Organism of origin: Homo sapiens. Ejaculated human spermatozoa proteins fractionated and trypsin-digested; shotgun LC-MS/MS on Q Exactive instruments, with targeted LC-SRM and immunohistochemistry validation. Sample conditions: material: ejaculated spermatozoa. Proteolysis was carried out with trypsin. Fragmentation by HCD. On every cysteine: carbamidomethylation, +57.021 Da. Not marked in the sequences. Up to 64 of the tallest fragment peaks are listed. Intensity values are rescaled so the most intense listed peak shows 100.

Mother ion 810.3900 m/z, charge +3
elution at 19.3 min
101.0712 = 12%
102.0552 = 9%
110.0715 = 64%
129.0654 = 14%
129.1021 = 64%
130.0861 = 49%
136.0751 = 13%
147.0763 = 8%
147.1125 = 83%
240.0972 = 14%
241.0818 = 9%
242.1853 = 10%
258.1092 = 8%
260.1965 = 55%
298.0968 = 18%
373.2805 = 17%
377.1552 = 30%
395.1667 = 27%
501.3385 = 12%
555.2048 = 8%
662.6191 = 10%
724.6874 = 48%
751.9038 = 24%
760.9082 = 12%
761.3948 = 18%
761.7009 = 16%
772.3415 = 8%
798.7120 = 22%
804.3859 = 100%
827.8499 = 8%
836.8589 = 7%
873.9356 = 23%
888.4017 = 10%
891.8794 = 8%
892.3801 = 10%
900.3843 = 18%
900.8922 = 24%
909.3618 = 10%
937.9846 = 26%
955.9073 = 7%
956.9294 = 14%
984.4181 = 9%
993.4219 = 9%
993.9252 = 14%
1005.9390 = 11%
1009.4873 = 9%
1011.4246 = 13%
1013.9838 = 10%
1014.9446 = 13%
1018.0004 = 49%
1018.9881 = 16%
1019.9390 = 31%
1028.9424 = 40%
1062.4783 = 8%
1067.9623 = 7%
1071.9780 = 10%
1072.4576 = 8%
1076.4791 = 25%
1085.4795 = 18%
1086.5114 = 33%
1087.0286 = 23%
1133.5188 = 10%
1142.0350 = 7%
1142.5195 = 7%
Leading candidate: EQHCKEDSERLMEQQGALLK - almost certain, 99%
Elemental formula: C99H165N31O36S2 | Matched intensity: 77% | Cleavages seen: 13 of 19 | Protein match: Outer dense fiber protein 2 (ODF2, Q5BJF6) | Organism: Homo sapiens | Measured neutral mass: 2428.148 Da | Order not fixed by the main ion series: E1-Q2, E6-D7, S8-M12
Explained peaks:
101.0712 = 12% <immonium Q>
102.0552 = 9% <a1>
110.0715 = 64% <immonium H>
129.0654 = 14% <internal-GA>
129.1021 = 64% <y1-H2O>
130.0861 = 49% <y1-NH3>
136.0751 = 13% <?>
147.0763 = 8% <?>
147.1125 = 83% <y1>
240.0972 = 14% <b2-H2O>
241.0818 = 9% <b2-NH3>
242.1853 = 10% <y2-H2O>
258.1092 = 8% <b2>
260.1965 = 55% <y2>
298.0968 = 18% <internal-HC>
373.2805 = 17% <y3>
377.1552 = 30% <b3-H2O>
395.1667 = 27% <b3>
501.3385 = 12% <y5>
555.2048 = 8% <?>
662.6191 = 10% <?>
724.6874 = 48% <y18 3+>
751.9038 = 24% <y13 2+>
760.9082 = 12% <?>
761.3948 = 18% <?>
761.7009 = 16% <?>
772.3415 = 8% <b12 2+>
798.7120 = 22% <?>
804.3859 = 100% <prec-H2O 3+>
827.8499 = 8% <b13-H2O 2+>
836.8589 = 7% <b13 2+>
873.9356 = 23% <y15 2+>
888.4017 = 10% <?>
891.8794 = 8% <b14-H2O 2+>
892.3801 = 10% <b14-NH3 2+>
900.3843 = 18% <?>
900.8922 = 24% <b14 2+>
909.3618 = 10% <b7-H2O>
937.9846 = 26% <y16 2+>
955.9073 = 7% <b15-H2O 2+>
956.9294 = 14% <?>
984.4181 = 9% <b16-H2O 2+>
993.4219 = 9% <b16 2+>
993.9252 = 14% <b16 2+ isotope>
1005.9390 = 11% <?>
1009.4873 = 9% <y17-NH3 2+>
1011.4246 = 13% <?>
1013.9838 = 10% <?>
1014.9446 = 13% <?>
1018.0004 = 49% <y17 2+>
1018.9881 = 16% <?>
1019.9390 = 31% <b17-H2O 2+>
1028.9424 = 40% <b17 2+>
1062.4783 = 8% <?>
1067.9623 = 7% <?>
1071.9780 = 10% <?>
1072.4576 = 8% <?>
1076.4791 = 25% <b18-H2O 2+>
1085.4795 = 18% <b18 2+>
1086.5114 = 33% <?>
1087.0286 = 23% <?>
1133.5188 = 10% <b19-NH3 2+>
1142.0350 = 7% <b19 2+>
1142.5195 = 7% <?>